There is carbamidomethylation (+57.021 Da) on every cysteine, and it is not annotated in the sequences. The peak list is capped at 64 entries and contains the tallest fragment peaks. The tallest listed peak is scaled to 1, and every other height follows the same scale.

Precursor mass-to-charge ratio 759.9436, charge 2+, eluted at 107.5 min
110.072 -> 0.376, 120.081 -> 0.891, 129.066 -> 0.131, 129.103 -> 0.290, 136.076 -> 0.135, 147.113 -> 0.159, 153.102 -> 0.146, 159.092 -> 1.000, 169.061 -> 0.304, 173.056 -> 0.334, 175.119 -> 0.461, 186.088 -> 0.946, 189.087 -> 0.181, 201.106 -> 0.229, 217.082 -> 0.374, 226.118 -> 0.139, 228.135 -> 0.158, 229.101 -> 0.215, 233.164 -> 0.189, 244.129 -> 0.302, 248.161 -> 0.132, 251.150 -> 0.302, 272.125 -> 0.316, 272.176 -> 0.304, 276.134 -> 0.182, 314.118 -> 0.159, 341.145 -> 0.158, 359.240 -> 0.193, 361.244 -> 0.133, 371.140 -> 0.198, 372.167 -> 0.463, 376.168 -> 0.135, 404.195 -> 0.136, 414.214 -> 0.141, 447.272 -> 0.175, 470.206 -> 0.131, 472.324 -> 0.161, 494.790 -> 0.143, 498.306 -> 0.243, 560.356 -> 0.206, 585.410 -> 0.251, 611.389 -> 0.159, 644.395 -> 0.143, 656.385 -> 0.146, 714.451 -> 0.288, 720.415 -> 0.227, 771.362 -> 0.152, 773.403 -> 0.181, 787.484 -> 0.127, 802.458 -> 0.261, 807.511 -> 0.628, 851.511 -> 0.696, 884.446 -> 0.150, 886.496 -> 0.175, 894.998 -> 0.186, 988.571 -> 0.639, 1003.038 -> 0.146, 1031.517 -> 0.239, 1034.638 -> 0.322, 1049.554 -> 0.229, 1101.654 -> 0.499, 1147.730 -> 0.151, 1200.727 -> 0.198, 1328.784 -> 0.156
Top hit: GQWINLPVLHLTK, 99%
Mods: none
Error: +0.5 ppm
Intensity explained: 34%
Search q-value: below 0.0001
Protein's organism: Mus musculus
Observed mass: 1517.873 Da
Labelled peaks:
| m/z | ion |
|---|---|
| 147.113 | y1+ +K |
| 248.161 | y2+ +T |
| 361.244 | y3+ +L |
| 498.306 | y4+ +H |
| 611.389 | y5+ +L |
| 807.511 | y7+ +PV |
| 1034.638 | y9+ +NL |
| 1147.730 | y10+ +I |
| 186.088 | b2+ +GQ |
| 372.167 | b3+ +W |
| 129.103 | y1-H2O+ |
| 169.061 | b2-NH3+ |
| 414.214 | internal-WIN |
| 447.272 | internal-PVLH |
| 560.356 | internal-PVLHL |
| 110.072 | immonium H |
| 159.092 | immonium W |
Probable second peptide in the scan: DGVSEGQFQQVLHHELLAIR, 3+, precursor 759.40. Ions: b2+ 173.056, y1+ 175.119, b3+ 272.125, y3+ 359.240, y4+ 472.324, y5+ 585.410, y6+ 714.451, y7+ 851.511, y8+ 988.571, y9+ 1101.654, y10+ 1200.727, y11+ 1328.784

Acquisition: Source species: Mus musculus. Experimental condition: genotype: wild type. Enzymatic digestion was performed using trypsin. For these spectra the fragmentation method was HCD.